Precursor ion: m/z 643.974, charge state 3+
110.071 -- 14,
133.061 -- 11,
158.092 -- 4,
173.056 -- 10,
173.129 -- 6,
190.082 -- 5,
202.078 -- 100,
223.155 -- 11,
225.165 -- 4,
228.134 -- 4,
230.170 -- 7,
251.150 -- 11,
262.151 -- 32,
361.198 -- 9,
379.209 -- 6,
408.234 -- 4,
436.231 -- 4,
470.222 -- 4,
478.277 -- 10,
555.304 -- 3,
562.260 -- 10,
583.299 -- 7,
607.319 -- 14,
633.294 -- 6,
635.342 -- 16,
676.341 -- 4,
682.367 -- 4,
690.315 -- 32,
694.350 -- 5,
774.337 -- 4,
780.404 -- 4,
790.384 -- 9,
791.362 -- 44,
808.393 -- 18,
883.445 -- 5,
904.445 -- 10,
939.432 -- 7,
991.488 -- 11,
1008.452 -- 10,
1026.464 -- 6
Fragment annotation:
  262.151 y2+
  562.260 y5+
  633.294 y6+
  690.315 y7+
  791.362 y8+
  904.445 y9+
  991.488 y10+
  251.150 b2+
  379.209 b3+
  478.277 b4+
  607.319 b5+
  694.350 b6+
  808.393 b7+
  939.432 b8+
  470.222 b8++
  1026.464 b9+
  158.092 y1-NH3+
  774.337 y8-NH3+
  361.198 b3-H2O+
  676.341 b6-H2O+
  790.384 b7-H2O+
  1008.452 b9-H2O+
  223.155 a2+
  780.404 a7+
  228.134 int QV
  110.071 imm(H)
Candidates, best first:
1) HIQVESNMSLTGANADSR	0.99
Modified residues: none
Monoisotopic mass: 1928.9010 Da
Share of listed intensity explained: 61%
Bond coverage: 13 of 17
Measured neutral mass: 1928.900 Da

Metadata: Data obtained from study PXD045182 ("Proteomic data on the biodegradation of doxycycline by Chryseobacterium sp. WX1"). Organism(s): Chryseobacterium sp. P567. Experimental condition: strain: WX1; material: cells; time: 24 h; medium: doxycycline degradation medium. Enzymatic digestion was performed using trypsin. Which instrument and fragmentation? Orbitrap Exploris 480 and HCD.